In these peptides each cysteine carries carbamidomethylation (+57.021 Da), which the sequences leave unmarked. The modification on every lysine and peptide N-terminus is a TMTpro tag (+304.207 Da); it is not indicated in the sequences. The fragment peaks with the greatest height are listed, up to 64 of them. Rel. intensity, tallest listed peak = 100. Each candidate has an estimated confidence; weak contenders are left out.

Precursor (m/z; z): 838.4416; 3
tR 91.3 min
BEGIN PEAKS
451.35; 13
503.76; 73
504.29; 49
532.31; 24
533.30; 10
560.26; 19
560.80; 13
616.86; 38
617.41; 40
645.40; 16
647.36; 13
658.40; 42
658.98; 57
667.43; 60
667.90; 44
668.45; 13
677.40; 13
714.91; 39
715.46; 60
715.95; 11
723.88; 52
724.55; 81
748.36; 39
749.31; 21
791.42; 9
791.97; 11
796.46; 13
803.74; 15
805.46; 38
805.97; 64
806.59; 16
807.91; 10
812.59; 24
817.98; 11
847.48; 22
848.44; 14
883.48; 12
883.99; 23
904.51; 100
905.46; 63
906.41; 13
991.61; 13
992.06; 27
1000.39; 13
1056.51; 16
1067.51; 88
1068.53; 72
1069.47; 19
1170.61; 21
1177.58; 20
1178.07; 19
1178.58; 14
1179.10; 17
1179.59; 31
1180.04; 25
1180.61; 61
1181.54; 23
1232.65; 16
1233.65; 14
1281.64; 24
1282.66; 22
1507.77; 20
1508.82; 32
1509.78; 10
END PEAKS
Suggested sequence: SRDVEDLLTLYGVTDEVER
Probability correct: 99%
Modifications: only the fixed ones | Precursor mass error: +1.9 ppm | Intensity explained: 57% | Protein: Putative DNA-binding protein (KY5_4436, A0A291QD93) | Residues: 57-75
Interpreted peaks: b6^2 503.76, y4 532.31, y4 13C 533.30, b7^2 560.26, b8^2 616.86, b3-H2O 645.40, y5 647.36, b9-H2O^2 658.40, b9^2 667.43, b10-H2O^2 714.91, b10^2 723.88, y6 748.36, y6 13C 749.31, b11-H2O^2 796.46, b11^2 805.46, y7 847.48, y7 13C 848.44, b13^2 883.99, y8 904.51, y8 13C 905.46, b15^2 991.61, b16^2 1056.51, y9 1067.51, y9 13C 1068.53, y10 1180.61, y10 13C 1181.54, b8 1232.65, b8 13C 1233.65, y11 1281.64, y11 13C 1282.66, y13 1507.77

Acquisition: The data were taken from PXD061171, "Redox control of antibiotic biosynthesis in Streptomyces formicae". The sample was obtained from Streptomyces formicae. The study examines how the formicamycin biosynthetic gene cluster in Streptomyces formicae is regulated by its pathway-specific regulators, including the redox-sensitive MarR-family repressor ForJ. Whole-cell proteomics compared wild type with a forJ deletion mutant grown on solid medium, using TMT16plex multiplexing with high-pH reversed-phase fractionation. The peptides come from proteins digested with trypsin. Spectra from Orbitrap Eclipse, fragmentation method CID. MS2 resolution: low (0.5 m/z tolerance).